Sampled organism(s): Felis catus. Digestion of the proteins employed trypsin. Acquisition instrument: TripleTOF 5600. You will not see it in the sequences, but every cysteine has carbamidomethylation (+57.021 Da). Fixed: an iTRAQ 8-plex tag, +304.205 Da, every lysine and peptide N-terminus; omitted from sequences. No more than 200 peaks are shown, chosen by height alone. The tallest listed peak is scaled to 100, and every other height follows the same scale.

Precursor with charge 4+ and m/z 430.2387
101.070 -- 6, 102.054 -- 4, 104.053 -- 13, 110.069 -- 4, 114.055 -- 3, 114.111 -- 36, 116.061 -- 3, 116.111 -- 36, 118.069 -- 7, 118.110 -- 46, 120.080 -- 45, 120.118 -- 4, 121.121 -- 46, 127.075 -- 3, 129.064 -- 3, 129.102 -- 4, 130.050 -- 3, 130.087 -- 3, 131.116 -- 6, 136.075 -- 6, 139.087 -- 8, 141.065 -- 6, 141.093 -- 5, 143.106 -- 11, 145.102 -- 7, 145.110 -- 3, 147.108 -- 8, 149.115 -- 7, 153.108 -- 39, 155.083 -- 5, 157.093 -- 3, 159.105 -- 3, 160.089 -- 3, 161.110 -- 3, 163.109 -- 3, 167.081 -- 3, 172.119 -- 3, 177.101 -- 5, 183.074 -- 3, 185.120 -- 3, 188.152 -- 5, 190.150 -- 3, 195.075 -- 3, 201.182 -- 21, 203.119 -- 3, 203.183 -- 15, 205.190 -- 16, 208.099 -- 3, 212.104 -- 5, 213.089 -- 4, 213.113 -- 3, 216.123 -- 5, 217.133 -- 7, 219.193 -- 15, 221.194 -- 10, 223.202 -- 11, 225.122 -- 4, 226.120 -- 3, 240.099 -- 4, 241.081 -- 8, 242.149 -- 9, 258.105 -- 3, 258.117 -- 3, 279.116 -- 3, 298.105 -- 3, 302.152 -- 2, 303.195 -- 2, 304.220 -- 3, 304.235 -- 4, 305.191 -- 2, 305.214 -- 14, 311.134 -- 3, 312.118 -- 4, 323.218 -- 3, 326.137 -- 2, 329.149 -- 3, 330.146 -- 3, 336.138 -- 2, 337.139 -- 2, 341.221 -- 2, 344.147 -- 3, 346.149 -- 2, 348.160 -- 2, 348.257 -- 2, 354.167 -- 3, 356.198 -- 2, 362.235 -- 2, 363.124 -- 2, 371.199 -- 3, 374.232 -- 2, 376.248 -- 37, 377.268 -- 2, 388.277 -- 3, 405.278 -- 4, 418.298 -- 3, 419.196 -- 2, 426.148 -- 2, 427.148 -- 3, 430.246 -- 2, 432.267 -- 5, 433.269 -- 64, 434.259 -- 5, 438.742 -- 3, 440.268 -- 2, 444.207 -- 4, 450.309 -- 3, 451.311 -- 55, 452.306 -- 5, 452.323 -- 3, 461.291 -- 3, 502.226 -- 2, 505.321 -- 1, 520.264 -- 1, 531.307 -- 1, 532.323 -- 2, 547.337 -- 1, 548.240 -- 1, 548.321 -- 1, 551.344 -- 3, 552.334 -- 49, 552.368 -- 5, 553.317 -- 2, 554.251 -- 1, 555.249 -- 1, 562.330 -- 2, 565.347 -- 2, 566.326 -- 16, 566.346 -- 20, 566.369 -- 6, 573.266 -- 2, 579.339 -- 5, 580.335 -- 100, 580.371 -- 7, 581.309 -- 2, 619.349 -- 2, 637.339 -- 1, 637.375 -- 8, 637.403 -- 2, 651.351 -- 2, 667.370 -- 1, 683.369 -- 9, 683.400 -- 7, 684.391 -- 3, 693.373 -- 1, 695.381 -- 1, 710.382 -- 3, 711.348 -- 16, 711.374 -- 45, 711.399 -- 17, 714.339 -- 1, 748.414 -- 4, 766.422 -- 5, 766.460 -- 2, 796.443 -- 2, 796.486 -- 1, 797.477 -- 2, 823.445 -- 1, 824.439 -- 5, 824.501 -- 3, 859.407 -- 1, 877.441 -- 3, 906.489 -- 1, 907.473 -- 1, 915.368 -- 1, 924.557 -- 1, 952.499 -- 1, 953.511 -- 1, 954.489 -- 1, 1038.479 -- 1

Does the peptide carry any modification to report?
No modifications to list.

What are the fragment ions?
451.311 → y1
566.346 → y2
637.375 → y3
766.422 → y4
376.248 → b1
433.269 → b2
580.335 → b3
711.374 → b4
548.321 → y2-H2O
748.414 → y4-H2O
877.441 → y5-NH3
438.742 → y5-H2O++
562.330 → b3-H2O
693.373 → b4-H2O
348.257 → a1
405.278 → a2
552.334 → a3
242.149 → internal-LQ
258.105 → internal-QE
279.116 → internal-FM
336.138 → internal-GFM
502.226 → internal-MLQE
101.070 → Imm-Q
102.054 → Imm-E
104.053 → Imm-M
114.111 → reporter ion
116.111 → reporter ion
118.110 → reporter ion
120.118 → reporter ion
121.121 → reporter ion

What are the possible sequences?
AGFMLQEADK, probability 0.99

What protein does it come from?
Plastin 1 (PLS1, A0ABI7YV17), residues 429 to 438.

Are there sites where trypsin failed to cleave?
Missed cleavages: none.

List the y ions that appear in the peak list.
y1, y2, y3 and y4.

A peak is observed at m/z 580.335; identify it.
The peak at m/z 580.335 belongs to b3, i.e. the first 3 residues (AGF), charge 1+.